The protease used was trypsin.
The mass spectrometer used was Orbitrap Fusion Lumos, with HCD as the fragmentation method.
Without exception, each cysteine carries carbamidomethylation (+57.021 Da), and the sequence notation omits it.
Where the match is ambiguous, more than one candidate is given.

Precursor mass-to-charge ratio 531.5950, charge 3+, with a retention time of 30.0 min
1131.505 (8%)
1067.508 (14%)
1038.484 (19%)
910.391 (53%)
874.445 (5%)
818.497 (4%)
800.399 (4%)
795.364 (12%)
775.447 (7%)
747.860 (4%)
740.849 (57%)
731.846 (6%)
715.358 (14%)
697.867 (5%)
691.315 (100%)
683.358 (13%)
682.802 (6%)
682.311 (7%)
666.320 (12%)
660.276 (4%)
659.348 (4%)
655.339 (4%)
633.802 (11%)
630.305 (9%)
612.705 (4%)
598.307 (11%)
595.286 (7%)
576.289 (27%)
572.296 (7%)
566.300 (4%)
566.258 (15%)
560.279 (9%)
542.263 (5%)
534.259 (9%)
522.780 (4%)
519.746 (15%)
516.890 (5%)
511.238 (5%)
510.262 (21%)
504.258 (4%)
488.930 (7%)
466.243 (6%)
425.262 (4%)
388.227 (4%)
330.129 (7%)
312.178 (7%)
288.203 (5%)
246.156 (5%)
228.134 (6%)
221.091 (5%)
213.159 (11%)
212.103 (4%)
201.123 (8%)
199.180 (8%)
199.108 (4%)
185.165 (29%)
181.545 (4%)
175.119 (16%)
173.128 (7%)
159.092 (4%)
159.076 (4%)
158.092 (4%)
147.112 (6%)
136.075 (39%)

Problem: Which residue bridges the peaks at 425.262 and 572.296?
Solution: Gap of 147.034 observed, consistent with residue mass 147.035 for methionine (M) with oxidation.

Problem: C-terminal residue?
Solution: Arginine, i.e. R.

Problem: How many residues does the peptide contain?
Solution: Length: 12 residues.

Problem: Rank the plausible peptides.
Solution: YGIKPEWM[+15.9949]M[+15.9949]IHR, 0.99

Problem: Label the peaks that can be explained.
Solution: 136.075 is imm. Y, 510.262 is prec-CH4SO³⁺, 175.119 is y1, 566.258 is y8²⁺, 1067.508 is y8-CH4SO, 715.358 is y11²⁺, 683.358 is y11-CH4SO²⁺, 598.307 is y9-CH4SO²⁺, 630.305 is y9²⁺, 534.259 is y8-CH4SO²⁺, 1131.505 is y8, 312.178 is y2, 572.296 is y4, 511.238 is b8²⁺, 874.445 is b7, 221.091 is b2, 158.092 is y1-NH3, 159.092 is imm. W, 425.262 is y3
Apparently also in the isolation window: IVDDLKDEAEQYR/3 at m/z 531.93, with 213.159 is b2, 466.243 is y3, 595.286 is y4, 666.320 is y5, 795.364 is y6, 910.391 is y7, 1038.484 is y8